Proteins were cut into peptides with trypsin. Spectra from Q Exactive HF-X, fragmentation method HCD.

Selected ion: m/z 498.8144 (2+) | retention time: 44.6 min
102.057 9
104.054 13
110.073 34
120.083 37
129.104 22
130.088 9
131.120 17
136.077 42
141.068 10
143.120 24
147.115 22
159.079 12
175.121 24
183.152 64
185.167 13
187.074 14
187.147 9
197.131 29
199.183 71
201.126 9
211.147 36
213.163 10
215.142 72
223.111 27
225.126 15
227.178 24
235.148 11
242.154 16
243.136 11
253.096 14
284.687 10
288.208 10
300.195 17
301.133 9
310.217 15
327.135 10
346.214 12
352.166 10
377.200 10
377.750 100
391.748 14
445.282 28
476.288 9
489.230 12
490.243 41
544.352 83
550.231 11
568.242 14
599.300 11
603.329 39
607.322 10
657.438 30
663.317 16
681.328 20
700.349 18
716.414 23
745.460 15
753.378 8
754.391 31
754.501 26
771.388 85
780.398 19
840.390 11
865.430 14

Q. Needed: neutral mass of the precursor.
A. It comes to 995.614 Da, via (m/z − 1.00728) × 2.

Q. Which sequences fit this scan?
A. ELPIVVQAK
Est. probability: 0.99

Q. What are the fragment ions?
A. 102.06 is a1+; 129.10 is y1-H2O+; 130.09 is y1-NH3+; 147.12 is y1+; 201.13 is y2-NH3+; 215.14 is a2+; 225.13 is b2-H2O+; 243.14 is b2+; 310.22 is int(PIV); 346.21 is y3+; 377.75 is y7++; 445.28 is y4+; 544.35 is y5+; 657.44 is y6+

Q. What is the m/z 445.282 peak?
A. m/z 445.282 = y4+; the last 4 residues (VQAK), charge 1+.

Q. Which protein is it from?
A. MupG family TIM beta-alpha barrel fold protein (RAK27_02175, A0AAW9JQ73, Carnobacterium maltaromaticum), residues 203 to 211.